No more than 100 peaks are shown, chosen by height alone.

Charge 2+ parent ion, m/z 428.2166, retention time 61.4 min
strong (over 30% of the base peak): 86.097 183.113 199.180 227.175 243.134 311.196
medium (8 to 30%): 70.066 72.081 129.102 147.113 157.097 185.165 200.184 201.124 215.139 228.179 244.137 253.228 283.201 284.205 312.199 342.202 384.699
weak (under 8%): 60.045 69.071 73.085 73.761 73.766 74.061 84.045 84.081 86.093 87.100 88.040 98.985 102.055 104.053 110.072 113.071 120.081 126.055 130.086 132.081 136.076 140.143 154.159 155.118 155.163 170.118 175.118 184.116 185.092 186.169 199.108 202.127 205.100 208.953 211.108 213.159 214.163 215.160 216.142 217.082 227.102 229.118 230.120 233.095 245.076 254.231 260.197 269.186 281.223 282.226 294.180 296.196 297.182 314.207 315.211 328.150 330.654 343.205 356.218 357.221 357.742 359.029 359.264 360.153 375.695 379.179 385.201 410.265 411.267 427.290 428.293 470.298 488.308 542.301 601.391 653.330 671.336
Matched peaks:
y1: 147.113
y2: 294.180
y4: 542.301
y5: 671.336
y6^2: 384.699
b2: 185.092
y1-18: 129.102
y1-17: 130.086
y5-18: 653.330
y6-18^2: 375.695
a1: 60.045
a2: 157.097
immonium P: 70.066
immonium T: 74.061
immonium E-18: 84.045
immonium K-17: 84.081
immonium E: 102.055
immonium F: 120.081
y6^2 iso1: 385.201
Interpretation: SPETFFK (75%)
Observed mass: 854.419 Da

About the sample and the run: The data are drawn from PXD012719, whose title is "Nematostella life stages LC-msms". The sample material stems from Nematostella vectensis. Proteolytic enzyme: trypsin. Note that the data were acquired on Q Exactive with HCD fragmentation.